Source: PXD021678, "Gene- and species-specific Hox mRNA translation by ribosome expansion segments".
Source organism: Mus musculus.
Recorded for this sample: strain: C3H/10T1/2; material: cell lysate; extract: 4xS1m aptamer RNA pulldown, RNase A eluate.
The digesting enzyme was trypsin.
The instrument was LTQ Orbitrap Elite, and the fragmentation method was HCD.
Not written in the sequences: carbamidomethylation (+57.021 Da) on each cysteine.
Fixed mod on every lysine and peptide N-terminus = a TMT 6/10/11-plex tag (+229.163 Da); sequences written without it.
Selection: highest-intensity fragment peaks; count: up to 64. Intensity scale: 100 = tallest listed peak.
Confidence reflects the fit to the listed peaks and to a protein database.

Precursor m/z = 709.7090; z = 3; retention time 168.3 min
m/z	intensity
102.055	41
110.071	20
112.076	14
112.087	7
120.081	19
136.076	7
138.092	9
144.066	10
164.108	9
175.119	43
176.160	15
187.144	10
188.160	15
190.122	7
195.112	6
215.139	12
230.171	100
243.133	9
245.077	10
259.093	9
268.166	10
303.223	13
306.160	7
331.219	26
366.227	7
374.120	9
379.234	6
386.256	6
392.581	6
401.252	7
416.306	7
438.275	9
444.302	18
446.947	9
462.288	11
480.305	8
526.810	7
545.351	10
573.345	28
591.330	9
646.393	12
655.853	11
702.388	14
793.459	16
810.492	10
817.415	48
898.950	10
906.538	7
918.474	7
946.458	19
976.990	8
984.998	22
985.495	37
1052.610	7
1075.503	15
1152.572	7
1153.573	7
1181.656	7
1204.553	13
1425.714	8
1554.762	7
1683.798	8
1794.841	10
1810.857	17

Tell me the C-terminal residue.
Arginine, i.e. R.

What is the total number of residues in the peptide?
The peptide is 13 residues long.

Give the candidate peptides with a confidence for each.
* TLEEDEEELFKMR: 99%

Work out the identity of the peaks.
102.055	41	immonium E
110.071	20	?
112.076	14	?
112.087	7	immonium R-NH3
120.081	19	immonium F
136.076	7	?
138.092	9	?
144.066	10	?
164.108	9	?
175.119	43	y1
176.160	15	?
187.144	10	?
188.160	15	?
190.122	7	?
195.112	6	?
215.139	12	internal LE-CO
230.171	100	intact tag
243.133	9	internal LE
245.077	10	internal ED
259.093	9	internal EE
268.166	10	?
303.223	13	a1
306.160	7	y2
331.219	26	b1
366.227	7	?
374.120	9	internal EED
379.234	6	?
386.256	6	?
392.581	6	?
401.252	7	?
416.306	7	a2
438.275	9	?
444.302	18	b2
446.947	9	?
462.288	11	y5 2+
480.305	8	?
526.810	7	y6 2+
545.351	10	a3
573.345	28	b3
591.330	9	y7 2+
646.393	12	y3-NH3
655.853	11	y8 2+
702.388	14	b4
793.459	16	y4-NH3
810.492	10	y4
817.415	48	b5
898.950	10	y12 2+
906.538	7	y5-NH3
918.474	7	?
946.458	19	b6
976.990	8	?
984.998	22	?
985.495	37	?
1052.610	7	y6
1075.503	15	b7
1152.572	7	?
1153.573	7	?
1181.656	7	y7
1204.553	13	b8
1425.714	8	y9
1554.762	7	y10
1683.798	8	y11
1794.841	10	?
1810.857	17	?

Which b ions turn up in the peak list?
b1, b2, b3, b4, b5, b6, b7 and b8.

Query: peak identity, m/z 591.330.
The annotation at m/z 591.330 is y7 2+, which stands for the last 7 residues (EELFKMR), charge 2+.

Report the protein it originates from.
Ran-specific GTPase-activating protein (Ranbp1, P34022), residues 40 to 52.